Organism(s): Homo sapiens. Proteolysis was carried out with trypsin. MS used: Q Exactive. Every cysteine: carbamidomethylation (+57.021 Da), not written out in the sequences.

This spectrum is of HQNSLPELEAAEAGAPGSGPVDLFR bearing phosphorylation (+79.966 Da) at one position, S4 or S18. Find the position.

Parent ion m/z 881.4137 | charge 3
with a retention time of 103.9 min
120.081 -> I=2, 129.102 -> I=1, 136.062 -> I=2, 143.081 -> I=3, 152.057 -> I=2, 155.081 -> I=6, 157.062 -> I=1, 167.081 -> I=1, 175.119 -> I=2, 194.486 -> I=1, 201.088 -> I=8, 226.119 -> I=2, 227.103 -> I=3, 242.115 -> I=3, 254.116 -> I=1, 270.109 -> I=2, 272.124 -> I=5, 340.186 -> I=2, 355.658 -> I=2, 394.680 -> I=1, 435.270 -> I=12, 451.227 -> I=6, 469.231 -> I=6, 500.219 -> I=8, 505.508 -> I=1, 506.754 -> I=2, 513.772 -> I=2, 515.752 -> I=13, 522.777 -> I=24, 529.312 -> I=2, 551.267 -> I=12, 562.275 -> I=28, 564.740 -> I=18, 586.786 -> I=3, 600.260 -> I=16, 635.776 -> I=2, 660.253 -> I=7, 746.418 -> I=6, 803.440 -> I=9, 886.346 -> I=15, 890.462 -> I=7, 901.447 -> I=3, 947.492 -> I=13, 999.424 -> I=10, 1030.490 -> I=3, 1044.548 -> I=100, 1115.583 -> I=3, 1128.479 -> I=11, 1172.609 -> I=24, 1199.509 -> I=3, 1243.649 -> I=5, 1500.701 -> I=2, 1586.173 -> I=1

Compatible with y_10^2 at 522.777, y_10 at 1044.548 and y_12 at 1172.609: S4. Not compatible: S18. Modification site S4, peptide HQNS(ph)LPELEAAEAGAPGSGPVDLFR.

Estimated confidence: secure
Explained peaks: y_1 (175.119), y_3 (435.270), y_6 (746.418), y_7 (803.440), y_9 (947.492), y_10 (1044.548), y_10^2 (522.777), y_11 (1115.583), y_12 (1172.609), y_13 (1243.649), b_5 (660.253), b_7 (886.346), b_8 (999.424), b_8^2 (500.219), b_9 (1128.479), b_9^2 (564.740), b_10 (1199.509), b_10^2 (600.260), b_11^2 (635.776), y_10-H2O^2 (513.772), b_5-H3PO4 (562.275), b_8-H3PO4 (901.447), b_8-H3PO4^2 (451.227), b_9-H3PO4 (1030.490), b_9-H3PO4^2 (515.752), b_10-H3PO4^2 (551.267), b_11-H3PO4^2 (586.786), b_15-H3PO4 (1500.701), AA internal (143.081), PG internal (155.081), EA internal (201.088), GAP internal (226.119), PE internal (227.103), PGS internal (242.115), EAA-H2O internal (254.116), EAA internal (272.124), LPE internal (340.186), PELE internal (469.231), imm(F) (120.081)